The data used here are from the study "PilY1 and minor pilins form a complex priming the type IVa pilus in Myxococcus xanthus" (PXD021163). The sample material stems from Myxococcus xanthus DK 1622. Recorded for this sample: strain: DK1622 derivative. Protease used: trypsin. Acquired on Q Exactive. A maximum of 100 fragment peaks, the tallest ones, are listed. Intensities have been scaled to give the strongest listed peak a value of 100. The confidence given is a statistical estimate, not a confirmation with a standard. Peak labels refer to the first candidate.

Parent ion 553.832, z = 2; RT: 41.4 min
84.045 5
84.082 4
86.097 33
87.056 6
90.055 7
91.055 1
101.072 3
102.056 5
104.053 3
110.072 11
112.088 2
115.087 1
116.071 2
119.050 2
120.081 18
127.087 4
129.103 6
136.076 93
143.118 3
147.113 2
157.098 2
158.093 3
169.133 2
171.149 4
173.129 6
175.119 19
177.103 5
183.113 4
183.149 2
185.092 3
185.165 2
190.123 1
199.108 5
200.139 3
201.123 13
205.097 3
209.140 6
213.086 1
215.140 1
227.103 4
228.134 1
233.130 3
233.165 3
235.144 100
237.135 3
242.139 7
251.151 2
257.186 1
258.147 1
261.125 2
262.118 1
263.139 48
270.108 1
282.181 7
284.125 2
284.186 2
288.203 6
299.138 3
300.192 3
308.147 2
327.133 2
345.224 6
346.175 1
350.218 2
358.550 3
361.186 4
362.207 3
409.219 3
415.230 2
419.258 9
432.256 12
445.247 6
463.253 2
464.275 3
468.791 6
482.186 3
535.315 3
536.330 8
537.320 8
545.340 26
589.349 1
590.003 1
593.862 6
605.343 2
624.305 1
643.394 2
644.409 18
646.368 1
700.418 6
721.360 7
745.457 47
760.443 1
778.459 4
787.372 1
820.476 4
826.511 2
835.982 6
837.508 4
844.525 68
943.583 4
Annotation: y1 +R = 175.119 | y2 +I = 288.203 | y3 +G = 345.224 | y4 +S = 432.256 | y5 +I = 545.340 | y6 +V = 644.409 | y7 +T = 745.457 | y8 +V = 844.525 | b2 +YV = 263.139 | b3 +V = 362.207 | b4 +T = 463.253 | y1-NH3 = 158.093 | y4-NH3 = 415.230 | y8-H2O = 826.511 | b4-H2O = 445.247 | a2 = 235.144 | int. VT-CO = 173.129 | int. VT-H2O = 183.113 | int. VT = 201.123 | int. ISG = 258.147 | int. VVT-H2O = 282.181 | int. VVT = 300.192 | immonium L/I = 86.097 | immonium R-NH3 = 112.088 | immonium Y = 136.076
Peptide call: YVVTVISGIR
Certainty: almost certain
Formula: C51H87N13O14; Calculated mass: 1105.6495 Da; Explained intensity: 67%; Bonds covered: 8 of 9; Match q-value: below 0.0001; Protein's organism: Myxococcus xanthus